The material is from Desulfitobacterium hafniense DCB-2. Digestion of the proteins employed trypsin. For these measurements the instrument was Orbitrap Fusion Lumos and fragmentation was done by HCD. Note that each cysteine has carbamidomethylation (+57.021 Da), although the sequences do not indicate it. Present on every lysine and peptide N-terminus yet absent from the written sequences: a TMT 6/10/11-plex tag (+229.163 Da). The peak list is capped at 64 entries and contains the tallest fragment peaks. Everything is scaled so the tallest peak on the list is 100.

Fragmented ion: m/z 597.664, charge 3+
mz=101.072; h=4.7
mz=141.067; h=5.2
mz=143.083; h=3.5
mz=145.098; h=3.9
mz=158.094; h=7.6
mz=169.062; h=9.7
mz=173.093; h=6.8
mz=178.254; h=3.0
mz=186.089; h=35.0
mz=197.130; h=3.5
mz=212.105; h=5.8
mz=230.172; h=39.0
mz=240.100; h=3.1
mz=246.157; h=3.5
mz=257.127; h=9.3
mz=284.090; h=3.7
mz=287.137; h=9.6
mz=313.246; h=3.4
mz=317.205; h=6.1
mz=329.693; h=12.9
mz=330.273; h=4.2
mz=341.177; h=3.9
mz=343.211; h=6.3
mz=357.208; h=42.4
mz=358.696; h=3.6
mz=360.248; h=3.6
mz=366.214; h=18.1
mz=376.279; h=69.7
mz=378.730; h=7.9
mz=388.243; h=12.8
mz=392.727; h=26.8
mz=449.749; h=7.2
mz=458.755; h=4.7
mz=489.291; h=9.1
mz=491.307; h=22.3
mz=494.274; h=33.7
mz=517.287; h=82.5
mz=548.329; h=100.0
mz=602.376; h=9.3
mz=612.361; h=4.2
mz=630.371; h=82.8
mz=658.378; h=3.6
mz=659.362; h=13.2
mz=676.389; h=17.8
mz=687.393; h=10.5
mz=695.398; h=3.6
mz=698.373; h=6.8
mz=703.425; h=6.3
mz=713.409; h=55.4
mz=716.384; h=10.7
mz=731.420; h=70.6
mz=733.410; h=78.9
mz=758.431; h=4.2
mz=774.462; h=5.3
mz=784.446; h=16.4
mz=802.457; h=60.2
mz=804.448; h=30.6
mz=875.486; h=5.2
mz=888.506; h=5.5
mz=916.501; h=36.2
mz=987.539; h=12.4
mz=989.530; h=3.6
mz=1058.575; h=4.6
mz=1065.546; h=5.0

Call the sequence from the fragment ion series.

The precursor at m/z 597.664, charge 3+, has a neutral mass of 1789.970 Da.

y series read C-terminus first; origin at water plus a proton (19.018):
y1 376.279: +357.261 = K(+229.16)
y2 491.307: +115.028 = D
y3 548.329: +57.022 = G
y4 676.389: +128.060 = Q
y5 733.410: +57.021 = G
y6 804.448: +71.038 = A
y7 875.486: +71.038 = A
y8 989.530: +114.044 = N
MH+ - last y ion: 801.45 = unidentified residues

The b ladder begins at 1.007 (a proton) and is read from the N-terminus:
b1 317.205: +316.198 = S with the terminal +229.16
b2 388.243: +71.038 = A
b3 517.287: +129.044 = E
b4 630.371: +113.084 = L/I
b5 731.420: +101.049 = T
b6 802.457: +71.037 = A
b7 916.501: +114.044 = N
b8 987.539: +71.038 = A
b9 1058.575: +71.036 = A

For the matched peptide, SAELTANAAGQGDK, the calculated mass is 1789.958 Da. The steps do not tell L from I, so the letters chosen there are not shown by the ladders.

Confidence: 0.99
Fragment ions: Imm-Q (101.072); internal AA (143.083); internal TA-28 (145.098); internal AN-28 (158.094); internal TA (173.093); internal AN (186.089); cleaved tag (230.172); y2^2+ (246.157); internal ANA (257.127); internal TAN (287.137); b1 (317.205); y4-18^2+ (329.693); y5-17^2+ (358.696); a2 (360.248); y1 (376.279); b2 (388.243); a3 (489.291); y2 (491.307); b3 (517.287); y3 (548.329); a4 (602.376); b4-18 (612.361); b4 (630.371); y4-18 (658.378); y4-17 (659.362); y4 (676.389); a5 (703.425); b5-18 (713.409); y5-17 (716.384); b5 (731.420); y5 (733.410); a6 (774.462); b6-18 (784.446); b6 (802.457); y6 (804.448); y7 (875.486); a7 (888.506); b7 (916.501); b8 (987.539); y8 (989.530); b9 (1058.575)